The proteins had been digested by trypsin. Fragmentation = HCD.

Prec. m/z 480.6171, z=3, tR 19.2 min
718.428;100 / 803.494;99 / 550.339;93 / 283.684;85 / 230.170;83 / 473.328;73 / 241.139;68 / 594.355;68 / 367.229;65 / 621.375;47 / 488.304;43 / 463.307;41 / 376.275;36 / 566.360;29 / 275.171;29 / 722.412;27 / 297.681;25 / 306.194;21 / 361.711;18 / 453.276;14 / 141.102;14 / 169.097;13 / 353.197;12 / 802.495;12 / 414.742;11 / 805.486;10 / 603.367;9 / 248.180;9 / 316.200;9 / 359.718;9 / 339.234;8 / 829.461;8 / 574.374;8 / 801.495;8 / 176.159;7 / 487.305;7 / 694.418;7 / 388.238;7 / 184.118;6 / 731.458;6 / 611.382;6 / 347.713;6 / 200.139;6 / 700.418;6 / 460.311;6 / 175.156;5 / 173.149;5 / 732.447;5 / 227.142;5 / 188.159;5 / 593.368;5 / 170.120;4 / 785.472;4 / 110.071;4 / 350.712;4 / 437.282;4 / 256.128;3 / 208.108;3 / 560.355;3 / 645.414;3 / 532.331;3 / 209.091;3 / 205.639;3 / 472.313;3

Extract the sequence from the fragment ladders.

Precursor m/z 480.6171, charge 3+, neutral mass 1438.829 Da.

Beginning at water plus a proton (19.018), read the y ions from the C-terminus:
y1 376.275: +357.257 = K(+229.16)
y2 463.307: +87.032 = S
y3 550.339: +87.032 = S
y4 621.375: +71.036 = A
y5 718.428: +97.053 = P
The whole peptide (MH+) lies 721.41 above the last y ion, matching an unassigned stretch

From a start of one proton (1.007), the b ions read from the N-terminal end:
b1 367.229: +366.222 = H with the terminal +229.16
b3 594.355: +227.126 = a gap that fits A + R, or L/I + N, or Q + V (order open)
b4 722.412: +128.057 = Q

Together the steps give (+229.16)-H{227.126}QPASSK(+229.16), with each open stretch written as its mass.

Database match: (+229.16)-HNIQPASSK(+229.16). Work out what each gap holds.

Gap 227.126 -> NI (227.127)
Total: 1438.830 Da calculated, 1438.829 Da from the precursor.

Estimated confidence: confident
Ion assignments: 376.275 [y1], 463.307 [y2], 550.339 [y3], 621.375 [y4], 718.428 [y5], 359.718 [y5^2+], 367.229 [b1], 184.118 [b1^2+], 241.139 [b2^2+], 594.355 [b3], 297.681 [b3^2+], 722.412 [b4], 361.711 [b4^2+], 532.331 [y3-H2O], 603.367 [y4-H2O], 700.418 [y5-H2O], 350.712 [y5-H2O^2+], 829.461 [y6-NH3], 414.742 [y6-H2O^2+], 353.197 [b4-NH3^2+], 339.234 [a1], 453.276 [a2], 566.360 [a3], 694.418 [a4], 141.102 [int(PA-CO)], 169.097 [int(PA)], 256.128 [int(PAS)], 110.071 [imm. H], 230.170 [intact tag]